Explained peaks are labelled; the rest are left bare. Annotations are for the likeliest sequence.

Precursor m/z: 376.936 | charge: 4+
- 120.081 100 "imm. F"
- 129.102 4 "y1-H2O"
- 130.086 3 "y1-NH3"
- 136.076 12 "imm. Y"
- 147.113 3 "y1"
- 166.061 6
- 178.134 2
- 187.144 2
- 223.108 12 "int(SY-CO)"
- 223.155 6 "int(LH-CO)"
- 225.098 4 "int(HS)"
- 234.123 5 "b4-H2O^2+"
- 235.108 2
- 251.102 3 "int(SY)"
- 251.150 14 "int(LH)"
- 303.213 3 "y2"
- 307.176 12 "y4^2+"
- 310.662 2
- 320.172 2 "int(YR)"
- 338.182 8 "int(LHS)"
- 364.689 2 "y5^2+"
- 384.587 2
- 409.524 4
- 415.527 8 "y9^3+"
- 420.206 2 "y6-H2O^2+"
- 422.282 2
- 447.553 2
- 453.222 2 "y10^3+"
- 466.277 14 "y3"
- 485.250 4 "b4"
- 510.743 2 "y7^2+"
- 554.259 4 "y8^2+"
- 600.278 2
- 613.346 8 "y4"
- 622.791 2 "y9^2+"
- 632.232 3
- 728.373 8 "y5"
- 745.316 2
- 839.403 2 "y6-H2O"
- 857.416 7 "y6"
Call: FLHSYEDFYRK
ID confidence: 99%
Alternative assignments: -
Molecular formula: C72H97N17O19
Monoisotopic mass: 1503.7147 Da
Explained intensity: 89%

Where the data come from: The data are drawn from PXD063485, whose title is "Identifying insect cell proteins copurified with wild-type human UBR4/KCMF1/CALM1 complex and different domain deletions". The sample analysed here came from Trichoplusia ni. Sample conditions: strain: High Five cells; material: purified recombinant human UBR4/KCMF1/CALM1 complex with copurified insect proteins; extract: HisTrap affinity and size-exclusion purification. The digestion used trypsin. The fragmentation method was HCD, and the measurements were made on Orbitrap Exploris 480.